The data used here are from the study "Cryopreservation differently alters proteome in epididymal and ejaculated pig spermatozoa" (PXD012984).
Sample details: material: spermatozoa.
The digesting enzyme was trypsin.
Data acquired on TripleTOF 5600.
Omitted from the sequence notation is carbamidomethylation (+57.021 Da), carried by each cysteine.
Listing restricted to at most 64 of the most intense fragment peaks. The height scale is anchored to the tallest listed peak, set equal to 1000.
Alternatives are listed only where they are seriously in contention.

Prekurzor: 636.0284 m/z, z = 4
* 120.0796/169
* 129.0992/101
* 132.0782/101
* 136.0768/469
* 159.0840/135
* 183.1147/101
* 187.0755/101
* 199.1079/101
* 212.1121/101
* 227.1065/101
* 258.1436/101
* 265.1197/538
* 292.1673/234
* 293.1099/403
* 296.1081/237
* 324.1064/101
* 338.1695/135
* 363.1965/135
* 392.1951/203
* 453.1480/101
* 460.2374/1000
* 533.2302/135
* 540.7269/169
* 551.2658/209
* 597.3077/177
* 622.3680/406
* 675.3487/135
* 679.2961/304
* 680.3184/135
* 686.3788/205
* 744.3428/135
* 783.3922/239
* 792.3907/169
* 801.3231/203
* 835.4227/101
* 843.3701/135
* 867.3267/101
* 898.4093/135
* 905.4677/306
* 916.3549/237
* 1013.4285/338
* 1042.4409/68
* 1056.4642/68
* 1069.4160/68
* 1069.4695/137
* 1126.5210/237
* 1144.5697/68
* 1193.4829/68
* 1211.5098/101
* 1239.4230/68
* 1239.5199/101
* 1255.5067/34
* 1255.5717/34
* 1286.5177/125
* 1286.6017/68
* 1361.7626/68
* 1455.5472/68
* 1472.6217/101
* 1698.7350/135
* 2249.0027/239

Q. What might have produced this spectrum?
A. YECYKVPEWCLDDWHPSEK
Probability correct: 99%

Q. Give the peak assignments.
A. y4 at 460.2374, y5 at 597.3077, y6 at 783.3922, y6^2 at 392.1951, y7 at 898.4093, y8 at 1013.4285, y9 at 1126.5210, y11 at 1472.6217, y12^2 at 801.3231, y13 at 1698.7350, y17 at 2249.0027, b2 at 293.1099, b3 at 453.1480, b6 at 843.3701, b8 at 1069.4695, y2-H2O at 258.1436, a2 at 265.1197, int. YK at 292.1673, int. CYKV at 551.2658, imm(Y) at 136.0768

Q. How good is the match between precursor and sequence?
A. The mass error is +2.7 ppm, as the calculated m/z is 636.0267.

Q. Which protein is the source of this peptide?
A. NADH dehydrogenase [ubiquinone] 1 beta subcomplex subunit 9 (A0A8D1V2C8), residues 136 to 154; number of other genes with the same peptide: 7.

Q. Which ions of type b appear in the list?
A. b2, b3, b6 and b8.